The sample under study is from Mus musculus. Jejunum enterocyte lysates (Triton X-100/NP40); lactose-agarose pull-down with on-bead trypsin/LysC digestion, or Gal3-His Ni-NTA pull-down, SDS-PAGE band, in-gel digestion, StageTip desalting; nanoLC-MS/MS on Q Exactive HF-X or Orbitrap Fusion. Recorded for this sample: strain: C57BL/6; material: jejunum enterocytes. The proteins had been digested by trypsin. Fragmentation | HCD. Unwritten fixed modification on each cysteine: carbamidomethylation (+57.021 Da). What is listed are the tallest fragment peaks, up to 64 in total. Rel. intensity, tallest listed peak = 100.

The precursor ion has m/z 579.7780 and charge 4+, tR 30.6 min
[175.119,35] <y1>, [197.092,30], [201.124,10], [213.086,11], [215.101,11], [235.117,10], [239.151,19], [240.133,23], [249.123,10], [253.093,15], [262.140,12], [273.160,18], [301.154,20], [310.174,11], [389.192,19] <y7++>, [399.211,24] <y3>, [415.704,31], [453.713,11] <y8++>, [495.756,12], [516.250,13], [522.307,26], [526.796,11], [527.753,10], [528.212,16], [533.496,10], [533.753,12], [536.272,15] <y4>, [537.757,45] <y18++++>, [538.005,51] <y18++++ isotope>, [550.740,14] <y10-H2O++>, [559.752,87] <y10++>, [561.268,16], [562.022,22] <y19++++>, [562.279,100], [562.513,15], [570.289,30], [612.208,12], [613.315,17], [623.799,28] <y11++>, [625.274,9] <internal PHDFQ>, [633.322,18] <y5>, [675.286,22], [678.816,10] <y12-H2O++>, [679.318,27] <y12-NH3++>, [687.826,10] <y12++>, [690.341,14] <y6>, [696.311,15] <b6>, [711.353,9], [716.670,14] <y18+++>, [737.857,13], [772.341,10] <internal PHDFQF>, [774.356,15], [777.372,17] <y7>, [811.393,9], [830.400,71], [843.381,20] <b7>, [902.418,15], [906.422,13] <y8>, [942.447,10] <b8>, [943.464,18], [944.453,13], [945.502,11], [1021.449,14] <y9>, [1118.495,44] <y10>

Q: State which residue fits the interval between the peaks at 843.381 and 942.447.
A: With a residue mass of 99.068, valine (V) matches the gap of 99.066.

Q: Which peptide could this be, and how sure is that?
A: APHDFQFVQKPDESGPHSHR (almost certain)